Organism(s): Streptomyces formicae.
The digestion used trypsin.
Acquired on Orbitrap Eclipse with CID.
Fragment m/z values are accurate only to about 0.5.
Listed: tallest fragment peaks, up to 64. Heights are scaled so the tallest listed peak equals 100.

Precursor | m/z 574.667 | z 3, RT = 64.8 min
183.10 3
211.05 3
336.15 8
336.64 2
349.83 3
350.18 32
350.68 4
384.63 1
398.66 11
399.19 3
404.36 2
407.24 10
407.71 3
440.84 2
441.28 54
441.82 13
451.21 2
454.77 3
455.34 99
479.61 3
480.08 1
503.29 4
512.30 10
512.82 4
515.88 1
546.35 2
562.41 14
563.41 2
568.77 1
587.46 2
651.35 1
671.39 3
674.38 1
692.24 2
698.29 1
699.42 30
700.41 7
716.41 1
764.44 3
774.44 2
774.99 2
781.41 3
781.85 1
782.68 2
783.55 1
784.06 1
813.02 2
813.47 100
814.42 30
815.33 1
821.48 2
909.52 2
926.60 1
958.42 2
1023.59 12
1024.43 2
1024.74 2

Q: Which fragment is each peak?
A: [(587.46, "y5"), (716.41, "y6 +E"), (813.47, "y7 +P"), (407.24, "y7²⁺"), (1023.59, "y9 +PI"), (512.30, "y9²⁺"), (404.36, "b1 +[+304.2071]-V"), (562.41, "b3 +TG"), (699.42, "b4 +H"), (350.18, "b4²⁺"), (909.52, "b6 +PI"), (455.34, "b6²⁺"), (774.44, "b12²⁺"), (349.83, "y6-H2O²⁺"), (671.39, "a4"), (563.41, "b3 isotope"), (700.41, "b4 isotope"), (814.42, "y7 isotope"), (1024.43, "y9 isotope")]

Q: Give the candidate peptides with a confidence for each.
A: [+304.2071]-VTGHPIPEVLAER
Certainty: confident, 99%

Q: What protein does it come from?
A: UDP-glucose 4-epimerase (KY5_3340c, A0A291Q9W8), residues 264 to 276.

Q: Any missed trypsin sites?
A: None.

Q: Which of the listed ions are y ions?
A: y5, y6, y7 and y9.